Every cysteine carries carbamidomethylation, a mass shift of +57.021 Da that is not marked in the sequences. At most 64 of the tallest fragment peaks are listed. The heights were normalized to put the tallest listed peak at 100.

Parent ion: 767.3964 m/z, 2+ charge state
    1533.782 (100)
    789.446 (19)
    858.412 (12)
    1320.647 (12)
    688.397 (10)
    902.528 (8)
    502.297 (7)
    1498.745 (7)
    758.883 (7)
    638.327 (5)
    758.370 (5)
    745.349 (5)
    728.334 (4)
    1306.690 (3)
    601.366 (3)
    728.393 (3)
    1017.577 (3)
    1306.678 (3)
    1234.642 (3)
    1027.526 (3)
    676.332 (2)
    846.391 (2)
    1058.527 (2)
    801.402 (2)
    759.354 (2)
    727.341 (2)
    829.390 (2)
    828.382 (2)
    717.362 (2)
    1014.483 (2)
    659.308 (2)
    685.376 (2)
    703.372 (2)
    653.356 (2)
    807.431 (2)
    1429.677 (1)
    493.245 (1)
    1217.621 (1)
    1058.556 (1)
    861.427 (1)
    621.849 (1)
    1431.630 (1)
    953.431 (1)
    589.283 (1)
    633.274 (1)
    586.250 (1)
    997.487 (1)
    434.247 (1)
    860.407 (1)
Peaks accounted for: y(4) at 502.297, y(5) at 601.366, y(6) at 688.397, y(7) at 789.446, y(8) at 902.528, y(10) at 1234.642, b(6) at 745.349, b(7) at 846.391, y(10)-NH3 at 1217.621, b(6)-H2O at 727.341, b(7)-H2O at 828.382, b(9)-H2O at 1014.483, precursor-NH3++ at 758.883, precursor at 1533.782, b(7)-H2O M+1 at 829.390
Possible peptides:
  EVAW[+31.9898]NLTSVDLVR 90%
PTMs: dioxidation on W4
Calculated monoisotopic mass: 1532.7835 Da
Matched intensity: 64%
Backbone bonds with an ion: 6 of 12
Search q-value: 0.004
Residues whose order the peaks leave open: E1-A3, W4-N5, D10-R13

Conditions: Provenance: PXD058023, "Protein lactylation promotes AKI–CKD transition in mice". Sample origin: Mus musculus. Conditions of this sample: material: kidney. Enzyme: trypsin. Instrument for these spectra: timsTOF Pro. The software merged each recognised isotope cluster into one peak at charge 1.